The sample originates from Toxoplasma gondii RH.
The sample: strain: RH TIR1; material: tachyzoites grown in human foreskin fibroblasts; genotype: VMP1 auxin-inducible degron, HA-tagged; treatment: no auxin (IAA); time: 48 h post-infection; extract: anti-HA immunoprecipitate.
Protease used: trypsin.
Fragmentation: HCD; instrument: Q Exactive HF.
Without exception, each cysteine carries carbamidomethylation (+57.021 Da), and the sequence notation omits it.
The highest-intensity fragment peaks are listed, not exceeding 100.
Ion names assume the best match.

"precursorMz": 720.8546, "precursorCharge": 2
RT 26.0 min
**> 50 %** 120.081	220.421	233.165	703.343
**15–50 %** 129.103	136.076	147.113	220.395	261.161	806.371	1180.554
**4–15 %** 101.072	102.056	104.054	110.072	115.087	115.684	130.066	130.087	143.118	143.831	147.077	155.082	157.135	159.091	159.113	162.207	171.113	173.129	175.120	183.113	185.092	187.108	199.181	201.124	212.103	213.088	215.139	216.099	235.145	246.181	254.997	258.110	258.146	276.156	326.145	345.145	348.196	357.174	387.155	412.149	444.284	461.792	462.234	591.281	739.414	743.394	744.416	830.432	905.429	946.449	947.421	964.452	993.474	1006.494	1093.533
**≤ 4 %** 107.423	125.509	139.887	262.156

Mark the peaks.
y1 147.113; y2 276.156; y3 462.234; y4 591.281; y6 806.371; y8 1006.494; y10 1180.554; b2 261.161; b3 348.196; y1-H2O 129.103; y1-NH3 130.087; y2-H2O 258.146; a2 233.165; internal SQE 345.145; imm(Q) 101.072; imm(E) 102.056; imm(F) 120.081; imm(W) 159.091

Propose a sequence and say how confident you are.
LFSSTVSQEWEK, 99%

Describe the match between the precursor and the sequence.
m/z (calc) = 720.8539; error = +1.0 ppm.

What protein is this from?
Rhoptry neck protein 4 (RON4, B6KJ32), residues 792 to 803 (shared; other genes: 1).

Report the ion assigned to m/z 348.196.
Ion: b3. m/z: 348.196. Corresponds to the first 3 residues (LFS), charge 1+.